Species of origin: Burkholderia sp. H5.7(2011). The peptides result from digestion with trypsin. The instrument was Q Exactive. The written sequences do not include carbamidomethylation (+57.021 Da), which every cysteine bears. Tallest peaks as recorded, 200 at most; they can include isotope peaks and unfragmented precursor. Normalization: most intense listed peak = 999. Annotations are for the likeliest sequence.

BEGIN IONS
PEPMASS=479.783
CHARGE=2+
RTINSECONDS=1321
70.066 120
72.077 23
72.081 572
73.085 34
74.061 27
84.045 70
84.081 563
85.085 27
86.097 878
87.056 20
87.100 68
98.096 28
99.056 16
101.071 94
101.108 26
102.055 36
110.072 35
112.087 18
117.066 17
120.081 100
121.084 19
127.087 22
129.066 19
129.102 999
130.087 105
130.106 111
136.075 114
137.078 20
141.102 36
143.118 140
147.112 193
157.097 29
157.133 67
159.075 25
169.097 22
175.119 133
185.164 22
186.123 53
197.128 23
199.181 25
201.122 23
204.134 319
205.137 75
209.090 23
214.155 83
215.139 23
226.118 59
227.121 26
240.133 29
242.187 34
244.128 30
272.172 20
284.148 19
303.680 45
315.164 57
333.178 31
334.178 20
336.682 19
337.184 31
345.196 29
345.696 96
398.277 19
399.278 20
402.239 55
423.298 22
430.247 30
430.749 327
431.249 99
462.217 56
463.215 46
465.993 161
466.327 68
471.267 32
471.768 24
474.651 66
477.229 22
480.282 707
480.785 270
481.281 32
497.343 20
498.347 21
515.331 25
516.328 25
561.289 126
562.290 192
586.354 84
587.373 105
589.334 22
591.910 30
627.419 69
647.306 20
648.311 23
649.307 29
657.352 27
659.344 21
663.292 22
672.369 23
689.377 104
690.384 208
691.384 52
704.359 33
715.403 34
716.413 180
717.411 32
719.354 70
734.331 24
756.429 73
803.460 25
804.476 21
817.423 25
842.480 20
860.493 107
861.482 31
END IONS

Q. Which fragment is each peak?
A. {"147.112": "y1 +K", "204.134": "y2 +G", "333.178": "y3 +E", "462.217": "y4 +E", "561.289": "y5 +V", "689.377": "y6 +K", "345.196": "y6^2+", "430.247": "y8^2+ +GI", "157.097": "b2 +VG", "398.277": "b4 +IK", "497.343": "b5 +V", "130.087": "y1-17", "186.123": "y2-18", "315.164": "y3-18", "672.369": "y6-17", "336.682": "y6-17^2+", "129.102": "a2", "242.187": "a3", "471.267": "prec-17^2+", "72.081": "V immonium", "84.045": "E-18 immonium", "84.081": "K-17 immonium", "86.097": "L/I immonium", "101.108": "K immonium", "102.055": "E immonium", "73.085": "V immonium isotope", "85.085": "K-17 immonium isotope", "87.100": "L/I immonium isotope", "130.106": "a2 isotope", "205.137": "y2 isotope", "471.768": "prec-17^2+ isotope"}

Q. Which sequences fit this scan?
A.
#1 VGIKVEEGK [99%]

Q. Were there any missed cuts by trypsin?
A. 1, located after K4.